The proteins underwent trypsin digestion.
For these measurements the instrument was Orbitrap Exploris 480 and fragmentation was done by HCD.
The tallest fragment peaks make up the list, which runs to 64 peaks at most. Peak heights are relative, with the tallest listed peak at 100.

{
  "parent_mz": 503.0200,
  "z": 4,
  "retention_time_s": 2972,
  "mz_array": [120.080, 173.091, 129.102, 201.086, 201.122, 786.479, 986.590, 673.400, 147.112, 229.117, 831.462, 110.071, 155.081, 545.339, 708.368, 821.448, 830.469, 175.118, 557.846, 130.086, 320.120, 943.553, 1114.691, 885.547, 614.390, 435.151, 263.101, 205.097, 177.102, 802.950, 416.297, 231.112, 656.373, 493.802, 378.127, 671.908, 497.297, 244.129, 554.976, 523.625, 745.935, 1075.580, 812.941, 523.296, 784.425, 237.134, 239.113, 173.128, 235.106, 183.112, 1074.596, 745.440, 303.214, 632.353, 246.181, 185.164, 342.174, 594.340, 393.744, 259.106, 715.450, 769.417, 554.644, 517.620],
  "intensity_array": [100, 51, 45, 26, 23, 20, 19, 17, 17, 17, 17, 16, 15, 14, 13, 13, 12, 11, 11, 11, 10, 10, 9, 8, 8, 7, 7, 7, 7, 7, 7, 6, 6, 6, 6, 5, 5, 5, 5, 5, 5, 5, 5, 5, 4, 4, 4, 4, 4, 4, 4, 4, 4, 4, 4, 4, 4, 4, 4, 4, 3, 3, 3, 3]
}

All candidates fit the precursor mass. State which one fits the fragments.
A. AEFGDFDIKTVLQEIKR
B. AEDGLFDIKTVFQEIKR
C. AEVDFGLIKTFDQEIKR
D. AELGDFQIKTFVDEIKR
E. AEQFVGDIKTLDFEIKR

Option: A; peptide: AEFGDFDIKTVLQEIKR. Count the b and y ions that match: 20 for A, 6 for B, 7 for C, 5 for D and 5 for E.

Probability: 99%
Interpreted peaks: 175.118 -> y1, 303.214 -> y2, 416.297 -> y3, 545.339 -> y4, 673.400 -> y5, 786.479 -> y6, 393.744 -> y6++, 885.547 -> y7, 986.590 -> y8, 493.802 -> y8++, 1114.691 -> y9, 557.846 -> y9++, 614.390 -> y10++, 671.908 -> y11++, 745.440 -> y12++, 497.297 -> y12+++, 802.950 -> y13++, 831.462 -> y14++, 554.644 -> y14+++, 201.086 -> b2, 656.373 -> y5-NH3, 173.091 -> a2, 173.128 -> internal TV-CO, 177.102 -> internal FG-CO, 183.112 -> internal TV-H2O, 201.122 -> internal TV, 205.097 -> internal FG, 235.106 -> internal DF-CO, 263.101 -> internal DF, 320.120 -> internal FGD, 378.127 -> internal DFD, 435.151 -> internal GDFD, 120.080 -> Imm-F, 554.976 -> y14+++ isotope, 745.935 -> y12++ isotope
Probably co-isolated: LDLVHTAALMLDKNNLVK (4+, m/z 502.78): 147.112 -> y1, 229.117 -> b2, 246.181 -> y2, 821.448 -> b8, 830.469 -> y7, 943.553 -> y8, 1074.596 -> y9